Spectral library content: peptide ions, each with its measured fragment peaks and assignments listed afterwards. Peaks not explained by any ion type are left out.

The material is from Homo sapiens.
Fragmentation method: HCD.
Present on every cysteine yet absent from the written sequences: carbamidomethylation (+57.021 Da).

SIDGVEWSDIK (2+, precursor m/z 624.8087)
129.102 139 y1-H2O
130.086 61 y1-NH3
147.113 109 y1
159.092 44 imm(W)
173.129 999 a2
201.123 150 b2
229.118 45 int. ID
260.196 105 y2
272.124 55 int. DGV
286.140 40 int. IDG
316.150 33 b3
373.171 37 b4
375.223 41 y3
389.146 43 int. WSD
401.166 56 int. DGVE
462.257 90 y4
518.190 41 int. EWSD
648.335 112 y5
759.359 32 y6-H2O
777.377 80 y6
933.467 70 y8
1048.495 162 y9
Certainty: 99%

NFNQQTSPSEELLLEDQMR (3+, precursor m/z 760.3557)
120.081 28 imm(F)
175.119 95 y1
199.180 58 int. LL-CO
227.174 33 int. LL
234.123 75 a2
243.132 55 int. EL
262.117 86 b2
306.158 54 y2
346.124 27 int. SEE
434.217 192 y3
443.176 195 int. PSEE
504.217 91 b4
549.243 256 y4
556.262 34 int. PSEEL
632.279 111 b5
660.273 63 y5-H2O
669.344 34 int. PSEELL
678.288 677 y5
716.295 34 b6-NH3
730.357 26 y12++
733.321 95 b6
791.370 999 y6
802.341 67 b7-H2O
803.342 96 b7-NH3
820.360 109 b7
886.453 31 y7-H2O
904.454 552 y7
1017.544 137 y8
1146.569 33 y9
1245.516 32 b11-NH3
1262.528 158 b11
Certainty: 99%